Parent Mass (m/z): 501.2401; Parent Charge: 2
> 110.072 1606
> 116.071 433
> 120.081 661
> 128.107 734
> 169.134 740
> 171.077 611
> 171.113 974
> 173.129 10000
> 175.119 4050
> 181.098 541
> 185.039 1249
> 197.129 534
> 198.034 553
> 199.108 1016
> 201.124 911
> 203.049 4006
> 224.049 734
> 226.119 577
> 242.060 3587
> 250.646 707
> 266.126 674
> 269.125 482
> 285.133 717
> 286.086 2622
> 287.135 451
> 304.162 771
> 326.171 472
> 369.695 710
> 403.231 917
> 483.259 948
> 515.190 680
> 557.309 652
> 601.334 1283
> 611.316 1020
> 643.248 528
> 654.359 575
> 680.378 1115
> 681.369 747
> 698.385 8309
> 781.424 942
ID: [Acetyl]-C[Carbamidomethyl]TPTPVER
Probability correct: 99%
Formula: C41H68N12O15S | Theoretical neutral mass: 1000.4648 Da | Matched intensity: 52% | Cleavages seen: 7 of 7 | Organism: Homo sapiens | Observed mass: 1000.466 Da | Residues whose order the peaks leave open: none
Peaks accounted for:
> 110.072 1606 "unknown"
> 116.071 433 "unknown"
> 120.081 661 "unknown"
> 128.107 734 "unknown"
> 169.134 740 "PV-CO internal"
> 171.077 611 "unknown"
> 171.113 974 "TP-CO internal"
> 173.129 10000 "unknown"
> 175.119 4050 "y1"
> 181.098 541 "TP-H2O internal"
> 185.039 1249 "unknown"
> 197.129 534 "PV internal"
> 198.034 553 "unknown"
> 199.108 1016 "TP internal"
> 201.124 911 "unknown"
> 203.049 4006 "b1"
> 224.049 734 "unknown"
> 226.119 577 "unknown"
> 242.060 3587 "unknown"
> 250.646 707 "y4²⁺"
> 266.126 674 "unknown"
> 269.125 482 "unknown"
> 285.133 717 "unknown"
> 286.086 2622 "b2-H2O"
> 287.135 451 "y2-NH3"
> 304.162 771 "y2"
> 326.171 472 "PVE internal"
> 369.695 710 "unknown"
> 403.231 917 "y3"
> 483.259 948 "y4-NH3"
> 515.190 680 "unknown"
> 557.309 652 "unknown"
> 601.334 1283 "y5"
> 611.316 1020 "unknown"
> 643.248 528 "unknown"
> 654.359 575 "unknown"
> 680.378 1115 "y6-H2O"
> 681.369 747 "unknown"
> 698.385 8309 "y6"
> 781.424 942 "y7-H2O"

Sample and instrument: This sample is of Homo sapiens origin. Which fragmentation method? HCD.